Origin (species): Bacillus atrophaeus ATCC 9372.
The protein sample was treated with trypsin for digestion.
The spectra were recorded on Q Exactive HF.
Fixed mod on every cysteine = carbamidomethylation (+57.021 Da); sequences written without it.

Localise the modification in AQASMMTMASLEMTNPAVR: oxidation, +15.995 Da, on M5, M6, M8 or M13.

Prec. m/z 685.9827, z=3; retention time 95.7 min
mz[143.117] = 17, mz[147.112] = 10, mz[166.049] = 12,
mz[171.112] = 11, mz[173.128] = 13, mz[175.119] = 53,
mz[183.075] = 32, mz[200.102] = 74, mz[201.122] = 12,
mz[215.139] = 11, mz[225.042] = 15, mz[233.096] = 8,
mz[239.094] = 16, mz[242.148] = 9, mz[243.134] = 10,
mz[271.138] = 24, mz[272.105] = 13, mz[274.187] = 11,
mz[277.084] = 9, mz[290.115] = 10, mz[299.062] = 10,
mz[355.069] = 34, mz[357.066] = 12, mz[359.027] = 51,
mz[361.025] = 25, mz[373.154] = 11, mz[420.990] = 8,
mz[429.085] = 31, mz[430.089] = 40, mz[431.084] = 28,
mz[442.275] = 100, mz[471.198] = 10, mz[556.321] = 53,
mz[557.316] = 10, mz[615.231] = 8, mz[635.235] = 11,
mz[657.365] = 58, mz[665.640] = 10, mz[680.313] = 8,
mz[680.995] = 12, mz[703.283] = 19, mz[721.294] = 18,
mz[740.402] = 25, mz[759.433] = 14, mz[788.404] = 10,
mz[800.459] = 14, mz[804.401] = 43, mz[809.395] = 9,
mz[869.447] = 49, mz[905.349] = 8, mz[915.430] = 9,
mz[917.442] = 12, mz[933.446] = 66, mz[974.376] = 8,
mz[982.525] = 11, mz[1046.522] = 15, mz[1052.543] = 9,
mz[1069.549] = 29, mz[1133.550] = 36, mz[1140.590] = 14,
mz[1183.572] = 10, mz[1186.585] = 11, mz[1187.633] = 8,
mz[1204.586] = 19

The ion evidence from y7 at 804.401, y8 at 933.446 and y10 at 1133.550 matches a modified M13 and not a modification on M8. The observation of y7 at 804.401, y8 at 933.446 and y10 at 1133.550 is consistent with M13 and inconsistent with M6. The evidence from y7 at 804.401, y8 at 933.446 and y10 at 1133.550 fits M13 and not M5. M13 carries the modification: AQASMMTMASLEM[+15.9949]TNPAVR.

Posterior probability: 99%
Identified fragments:
- y1, 175.119
- y2, 274.187
- y4, 442.275
- y5, 556.321
- y6, 657.365
- y7, 804.401
- y8, 933.446
- y9, 1046.522
- y10, 1133.550
- y11, 1204.586
- b2, 200.102
- b3, 271.138
- b7, 721.294
- y7-CH4SO, 740.402
- y8-CH4SO, 869.447
- y8-H2O, 915.430
- y9-CH4SO, 982.525
- y11-CH4SO, 1140.590
- y11-H2O, 1186.585
- b2-NH3, 183.075
- b5-H2O, 471.198
- b7-H2O, 703.283
- prec-NH3+++, 680.313
- internal-AV-CO, 143.117
- internal-AV, 171.112
- internal-SL-CO, 173.128
- internal-SL, 201.122
- internal-LE-CO, 215.139
- internal-MT, 233.096
- internal-LE, 243.134
- internal-ASM-H2O, 272.105
- internal-EM[+15.9949], 277.084
- internal-ASM, 290.115